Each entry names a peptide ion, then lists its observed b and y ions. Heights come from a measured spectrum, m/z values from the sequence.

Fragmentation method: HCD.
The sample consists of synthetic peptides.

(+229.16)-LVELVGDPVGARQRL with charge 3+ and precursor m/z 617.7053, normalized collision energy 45
288.203 = 6 "y2"; 343.254 = 79 "b1"; 350.714 = 2 "y6²⁺"; 400.248 = 4 "y7²⁺"
416.262 = 6 "y3"; 442.323 = 47 "b2"; 448.775 = 89 "y8²⁺"; 571.365 = 100 "b3"
572.363 = 26 "y4"; 684.449 = 40 "b4"; 700.421 = 4 "y6"; 782.456 = 21 "b13²⁺"
840.539 = 4 "b6"; 896.542 = 9 "y8"; 955.566 = 13 "b7"

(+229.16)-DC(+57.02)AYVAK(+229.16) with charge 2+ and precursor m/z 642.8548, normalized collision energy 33
345.197 = 100 "b1"; 376.276 = 14 "y1"; 447.313 = 18 "y2"; 505.228 = 8 "b2"
546.381 = 7 "y3"; 576.265 = 6 "b3"; 709.445 = 8 "y4"; 739.328 = 9 "b4"
838.397 = 13 "b5"; 909.434 = 7 "b6"; 940.512 = 59 "y6"

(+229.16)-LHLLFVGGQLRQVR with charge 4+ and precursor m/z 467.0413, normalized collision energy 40
175.119 = 23 "y1"; 240.660 = 21 "b2²⁺"; 274.187 = 3 "y2"; 297.202 = 8 "b3²⁺"
336.219 = 1 "y5²⁺"; 343.254 = 54 "b1"; 353.744 = 3 "b4²⁺"; 402.246 = 7 "y3"
427.279 = 2 "b5²⁺"; 457.270 = 20 "y8²⁺"; 480.313 = 100 "b2"; 506.804 = 23 "y9²⁺"
580.338 = 37 "y10²⁺"; 593.397 = 19 "b3"; 636.880 = 14 "y11²⁺"; 654.406 = 8 "b10²⁺"
693.422 = 2 "y12²⁺"; 706.481 = 4 "b4"; 913.533 = 4 "y8"; 1012.601 = 1 "y9"

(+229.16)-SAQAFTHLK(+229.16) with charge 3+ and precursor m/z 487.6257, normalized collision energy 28
313.713 = 68 "y3²⁺"; 364.237 = 26 "y4²⁺"; 376.276 = 76 "y1"; 388.239 = 3 "b2"
437.771 = 6 "y5²⁺"; 486.759 = 56 "b7²⁺"; 489.360 = 100 "y2"; 516.298 = 15 "b3"
543.301 = 18 "b8²⁺"; 587.335 = 41 "b4"; 626.419 = 35 "y3"; 727.466 = 17 "y4"
734.403 = 31 "b5"; 835.451 = 45 "b6"

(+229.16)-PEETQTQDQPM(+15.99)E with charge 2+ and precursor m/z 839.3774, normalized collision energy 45
148.060 = 4 "y1"; 295.096 = 97 "y2"; 392.149 = 100 "y3"; 456.266 = 69 "b2"
585.308 = 91 "b3"; 686.356 = 48 "b4"; 814.414 = 53 "b5"; 915.462 = 14 "b6"
1043.521 = 7 "b7"; 1158.548 = 20 "b8"

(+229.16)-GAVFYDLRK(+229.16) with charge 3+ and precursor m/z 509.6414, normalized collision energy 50
120.081 = 58 "immonium F"; 266.692 = 4 "y2²⁺"; 287.192 = 33 "b1"; 323.234 = 26 "y3²⁺"
358.229 = 100 "b2"; 376.276 = 46 "y1"; 457.297 = 65 "b3"; 585.348 = 1 "y7²⁺"
604.366 = 23 "b4"; 645.461 = 3 "y3"; 767.429 = 3 "b5"; 882.456 = 10 "b6"

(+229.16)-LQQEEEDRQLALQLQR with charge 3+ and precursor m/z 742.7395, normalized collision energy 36
175.119 = 53 "y1"; 343.254 = 29 "b1"; 471.313 = 24 "b2"; 544.320 = 12 "y4"
563.346 = 100 "y9²⁺"; 599.371 = 12 "b3"; 620.860 = 59 "y10²⁺"; 629.317 = 29 "b8²⁺"
657.404 = 6 "y5"; 685.381 = 24 "y11²⁺"; 693.347 = 24 "b9²⁺"; 728.441 = 82 "y6"
749.889 = 47 "b10²⁺"; 785.407 = 71 "b11²⁺"; 814.424 = 6 "y13²⁺"; 841.525 = 35 "y7"
841.949 = 41 "b12²⁺"; 857.457 = 29 "b5"; 905.978 = 76 "b13²⁺"; 942.482 = 53 "y15²⁺"
962.521 = 29 "b14²⁺"; 969.584 = 35 "y8"; 986.499 = 29 "b6"; 1026.550 = 53 "b15²⁺"
1101.526 = 29 "b7"